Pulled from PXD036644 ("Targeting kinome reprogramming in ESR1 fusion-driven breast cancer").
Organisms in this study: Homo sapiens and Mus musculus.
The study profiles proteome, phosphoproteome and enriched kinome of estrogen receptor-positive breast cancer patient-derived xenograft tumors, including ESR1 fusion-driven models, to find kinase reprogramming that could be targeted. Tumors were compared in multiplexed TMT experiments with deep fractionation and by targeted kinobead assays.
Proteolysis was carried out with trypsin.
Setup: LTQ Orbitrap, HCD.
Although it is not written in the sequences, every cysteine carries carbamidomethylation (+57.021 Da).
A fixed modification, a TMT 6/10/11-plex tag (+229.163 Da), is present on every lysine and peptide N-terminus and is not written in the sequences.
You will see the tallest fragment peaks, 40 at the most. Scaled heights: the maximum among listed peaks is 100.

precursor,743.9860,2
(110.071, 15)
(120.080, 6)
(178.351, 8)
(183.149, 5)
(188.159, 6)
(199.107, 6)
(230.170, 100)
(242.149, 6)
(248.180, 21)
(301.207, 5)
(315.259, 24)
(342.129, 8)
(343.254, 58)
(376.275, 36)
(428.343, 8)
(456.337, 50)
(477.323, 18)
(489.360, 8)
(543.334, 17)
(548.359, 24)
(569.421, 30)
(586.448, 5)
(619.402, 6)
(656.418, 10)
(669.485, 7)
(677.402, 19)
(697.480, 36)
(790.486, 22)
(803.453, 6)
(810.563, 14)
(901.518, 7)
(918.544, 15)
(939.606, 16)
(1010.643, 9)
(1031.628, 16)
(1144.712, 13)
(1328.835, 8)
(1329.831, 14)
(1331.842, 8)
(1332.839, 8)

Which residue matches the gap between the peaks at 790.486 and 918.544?
That is a gap of 128.058, so it matches glutamine (Q) (residue mass 128.059).

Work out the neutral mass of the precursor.
Take the m/z, subtract 1.00728, multiply what remains by 2, and you get 1485.957 Da.

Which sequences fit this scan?
LLLQLEATK [99%]

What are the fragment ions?
- y1, 376.275
- y2, 477.323
- y3, 548.359
- y4, 677.402
- y5, 790.486
- y6, 918.544
- y7, 1031.628
- y8, 1144.712
- b1, 343.254
- b2, 456.337
- b3, 569.421
- b4, 697.480
- b5, 810.563
- b6, 939.606
- b7, 1010.643
- y6-NH3, 901.518
- a1, 315.259
- a2, 428.343
- a4, 669.485
- internal LQ, 242.149
- cleaved tag, 230.170

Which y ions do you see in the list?
y1, y2, y3, y4, y5, y6, y7 and y8.